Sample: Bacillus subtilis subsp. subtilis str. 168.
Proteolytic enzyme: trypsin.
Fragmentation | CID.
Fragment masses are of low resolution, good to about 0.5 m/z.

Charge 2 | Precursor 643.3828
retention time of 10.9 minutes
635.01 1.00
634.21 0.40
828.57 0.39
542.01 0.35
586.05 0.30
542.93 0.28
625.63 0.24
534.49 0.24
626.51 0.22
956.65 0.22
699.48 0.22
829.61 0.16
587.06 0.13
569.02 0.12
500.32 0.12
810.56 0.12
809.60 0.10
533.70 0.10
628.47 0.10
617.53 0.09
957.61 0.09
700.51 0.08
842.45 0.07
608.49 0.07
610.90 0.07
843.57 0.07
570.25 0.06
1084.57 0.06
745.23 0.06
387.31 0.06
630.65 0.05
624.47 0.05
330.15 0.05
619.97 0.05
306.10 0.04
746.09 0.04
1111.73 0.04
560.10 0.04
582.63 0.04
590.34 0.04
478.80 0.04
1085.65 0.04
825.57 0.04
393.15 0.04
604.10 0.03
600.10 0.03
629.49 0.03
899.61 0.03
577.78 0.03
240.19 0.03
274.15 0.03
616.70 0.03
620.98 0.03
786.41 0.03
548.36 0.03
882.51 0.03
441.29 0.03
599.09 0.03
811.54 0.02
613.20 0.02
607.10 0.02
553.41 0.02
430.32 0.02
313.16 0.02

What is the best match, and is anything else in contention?
NSQKEAKLIVR (secure, 99%)

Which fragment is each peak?
274.15 [y2]; 313.16 [b3-NH3]; 330.15 [b3]; 387.31 [y3]; 430.32 [a4]; 441.29 [b4-NH3]; 478.80 [y8++]; 500.32 [y4]; 628.47 [y5]; 629.49 [y5 isotope]; 634.21 [parent-H2O++]; 699.48 [y6]; 700.51 [y6 isotope]; 786.41 [b7]; 810.56 [y7-H2O]; 828.57 [y7]; 829.61 [y7 isotope]; 882.51 [b8-NH3]; 899.61 [b8]; 956.65 [y8]; 957.61 [y8 isotope]; 1111.73 [b10]

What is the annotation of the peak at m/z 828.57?
At m/z 828.57: y7, corresponding to the last 7 residues (EAKLIVR), charge 1+.